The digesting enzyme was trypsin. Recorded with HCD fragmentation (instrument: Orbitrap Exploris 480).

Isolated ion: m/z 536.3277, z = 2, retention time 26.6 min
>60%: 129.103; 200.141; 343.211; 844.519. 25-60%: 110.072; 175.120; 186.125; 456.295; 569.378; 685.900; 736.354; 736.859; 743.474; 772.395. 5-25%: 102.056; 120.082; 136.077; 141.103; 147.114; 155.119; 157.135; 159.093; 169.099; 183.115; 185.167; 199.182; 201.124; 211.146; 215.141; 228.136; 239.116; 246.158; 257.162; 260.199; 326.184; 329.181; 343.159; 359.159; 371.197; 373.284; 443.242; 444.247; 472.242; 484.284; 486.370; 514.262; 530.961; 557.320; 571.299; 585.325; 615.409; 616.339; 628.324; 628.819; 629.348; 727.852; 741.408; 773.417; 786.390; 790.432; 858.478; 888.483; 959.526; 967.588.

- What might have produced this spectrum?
    NLTGAEILLK (99%)

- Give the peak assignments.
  {"200.141": "a2", "844.519": "y8", "129.103": "y1-H2O", "743.474": "y7", "228.136": "b2", "147.114": "y1", "373.284": "y3", "359.159": "int(TGAE)", "102.056": "immonium E", "615.409": "y5", "371.197": "int(GAEI)", "486.370": "y4", "260.199": "y2", "329.181": "b3"}
Further peaks fit a co-eluting peptide: GKAWKFGHDIDTDVIIPAR (4+), giving y1 175.120, b2 186.125, y2 246.158, b3 257.162, y3 343.211, b4 443.242, y4 456.295, y5 569.378